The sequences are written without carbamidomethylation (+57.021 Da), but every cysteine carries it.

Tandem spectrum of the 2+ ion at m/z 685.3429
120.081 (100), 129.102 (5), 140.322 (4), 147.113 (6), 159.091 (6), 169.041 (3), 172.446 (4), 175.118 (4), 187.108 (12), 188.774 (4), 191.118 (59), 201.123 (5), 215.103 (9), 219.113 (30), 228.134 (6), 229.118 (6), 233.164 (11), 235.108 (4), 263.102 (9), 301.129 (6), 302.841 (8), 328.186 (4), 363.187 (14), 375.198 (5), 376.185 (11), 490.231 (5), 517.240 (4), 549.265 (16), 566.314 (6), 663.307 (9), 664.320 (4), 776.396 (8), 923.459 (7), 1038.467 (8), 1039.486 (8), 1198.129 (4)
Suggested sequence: AFIDFLNWSEK
Match confidence: firm
Molecular formula: C66H92N14O18
Backbone bonds with an ion: 7 of 10
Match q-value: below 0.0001
Protein: site-specific DNA-methyltransferase (adenine-specific) (PMI3142, B4F0V5)
Taxon: Proteus mirabilis
Marked peaks: {"120.08": "immonium F", "129.10": "y_1-18", "147.11": "y_1", "159.09": "immonium W", "191.12": "a_2", "201.12": "int ID-28", "219.11": "b_2", "228.13": "int LN", "229.12": "int ID", "235.11": "int DF-28", "263.10": "int DF", "301.13": "int NW", "363.19": "y_3", "376.19": "int FID", "490.23": "int DFLN", "549.27": "y_4", "663.31": "y_5", "776.40": "y_6", "923.46": "y_7"}

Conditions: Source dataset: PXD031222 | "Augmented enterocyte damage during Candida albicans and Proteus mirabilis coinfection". The study's record names Candida albicans and Proteus mirabilis HI4320. Sample details: strain: HI4320; medium: KBM cell culture medium; treatment: none (unconditioned medium); time: 5 h. Peptides were generated by digestion with trypsin. Acquired on Q Exactive HF.